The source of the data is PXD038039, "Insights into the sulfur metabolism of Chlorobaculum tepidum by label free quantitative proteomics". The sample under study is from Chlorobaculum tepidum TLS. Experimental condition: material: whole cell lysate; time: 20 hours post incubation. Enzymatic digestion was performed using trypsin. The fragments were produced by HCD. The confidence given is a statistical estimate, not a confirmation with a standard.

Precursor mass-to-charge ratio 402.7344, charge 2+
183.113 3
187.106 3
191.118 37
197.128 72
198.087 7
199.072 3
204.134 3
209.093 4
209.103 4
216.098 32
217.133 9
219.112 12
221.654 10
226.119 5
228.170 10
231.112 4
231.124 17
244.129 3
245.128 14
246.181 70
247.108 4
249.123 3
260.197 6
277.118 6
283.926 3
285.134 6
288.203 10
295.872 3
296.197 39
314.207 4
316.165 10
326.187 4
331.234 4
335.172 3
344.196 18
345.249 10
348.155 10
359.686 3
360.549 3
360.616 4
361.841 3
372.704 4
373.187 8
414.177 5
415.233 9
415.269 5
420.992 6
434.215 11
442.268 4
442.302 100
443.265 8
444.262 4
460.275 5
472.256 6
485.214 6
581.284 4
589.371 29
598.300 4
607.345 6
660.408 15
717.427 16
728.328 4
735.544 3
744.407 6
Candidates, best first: {"SGAFPVVK": "99%"}
Formula: C38H61N9O10
Theoretical neutral mass: 803.4541 Da
Matched intensity: 52%
Bonds covered: 6 of 7
From protein: Succinate dehydrogenase, iron-sulfur protein (sdhB, Q8KAA1)
Species: Chlorobaculum tepidum
Observed mass: 803.454 Da
Matched peaks:
- 246.181: y2 +VK
- 345.249: y3 +V
- 442.302: y4 +P
- 221.654: y4²⁺
- 589.371: y5 +F
- 660.408: y6 +A
- 717.427: y7 +G
- 216.098: b3 +SGA
- 228.170: y2-H2O
- 198.087: b3-H2O
- 296.197: PVV internal
- 316.165: AFP internal
- 344.196: FPV internal
- 373.187: GAFP internal
- 415.233: AFPV internal
- 443.265: FPVV internal
Probably mixed in: FADKHFEALK/3 at m/z 402.55, with b2 219.112, y2 260.197, y3 331.234, y4 460.275, y5 607.345, y6 744.407